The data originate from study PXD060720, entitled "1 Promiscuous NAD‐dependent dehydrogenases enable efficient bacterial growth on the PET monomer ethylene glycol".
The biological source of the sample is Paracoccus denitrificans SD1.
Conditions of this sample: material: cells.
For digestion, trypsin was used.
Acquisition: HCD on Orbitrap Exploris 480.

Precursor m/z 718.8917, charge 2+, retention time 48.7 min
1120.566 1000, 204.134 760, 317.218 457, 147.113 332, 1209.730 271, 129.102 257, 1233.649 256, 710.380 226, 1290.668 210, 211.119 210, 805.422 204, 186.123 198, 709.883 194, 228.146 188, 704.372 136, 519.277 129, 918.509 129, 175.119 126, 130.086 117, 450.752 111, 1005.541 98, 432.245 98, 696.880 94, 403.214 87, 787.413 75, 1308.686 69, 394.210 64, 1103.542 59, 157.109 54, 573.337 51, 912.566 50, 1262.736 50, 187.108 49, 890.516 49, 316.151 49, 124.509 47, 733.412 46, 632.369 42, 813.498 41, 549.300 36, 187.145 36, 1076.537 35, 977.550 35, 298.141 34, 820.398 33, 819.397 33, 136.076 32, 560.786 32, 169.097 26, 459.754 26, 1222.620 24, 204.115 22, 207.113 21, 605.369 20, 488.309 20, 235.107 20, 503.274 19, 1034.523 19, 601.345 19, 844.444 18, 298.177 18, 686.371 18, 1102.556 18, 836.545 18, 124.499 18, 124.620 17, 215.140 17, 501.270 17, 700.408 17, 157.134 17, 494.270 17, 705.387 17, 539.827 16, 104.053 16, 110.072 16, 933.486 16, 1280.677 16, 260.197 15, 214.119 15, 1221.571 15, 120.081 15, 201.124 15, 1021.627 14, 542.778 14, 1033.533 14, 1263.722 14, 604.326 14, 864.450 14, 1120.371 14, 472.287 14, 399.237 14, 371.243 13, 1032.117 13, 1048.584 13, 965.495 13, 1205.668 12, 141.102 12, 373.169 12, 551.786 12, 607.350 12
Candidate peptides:
1. RITTTMTLSDLGK [99%]
Chemical formula: C60H109N17O21S
Calculated mass: 1435.7705 Da
Precursor error: -1.1 ppm
Matched intensity: 74%
Species: Paracoccus denitrificans
Precursor neutral mass: 1435.769 Da
Marked peaks:
147.113  y1
204.134  y2
317.218  y3
432.245  y4
519.277  y5
733.412  y7
864.450  y8
965.495  y9
1280.677  y12
371.243  b3
472.287  b4
573.337  b5
704.372  b6
805.422  b7
403.214  b7++
918.509  b8
459.754  b8++
1005.541  b9
503.274  b9++
1120.566  b10
560.786  b10++
1233.649  b11
1290.668  b12
129.102  y1-H2O
130.086  y1-NH3
186.123  y2-H2O
187.108  y2-NH3
501.270  y5-H2O
686.371  b6-H2O
787.413  b7-H2O
394.210  b7-H2O++
450.752  b8-H2O++
494.270  b9-H2O++
1102.556  b10-H2O
1103.542  b10-NH3
551.786  b10-H2O++
890.516  a8
977.550  a9
709.883  prec-H2O++
710.380  prec-NH3++
187.145  int. IT-CO
201.124  int. LS
215.140  int. IT
298.141  int. LSD-H2O
316.151  int. LSD
373.169  int. SDLG
104.053  immonium M
Likely interfering peptide: ARPSIVIVGQGAIR, charge 2, m/z 718.94; its peaks: y1 175.119, b2 228.146, y6 601.345, y7 700.408, y8 813.498, y9 912.566, y12 1209.730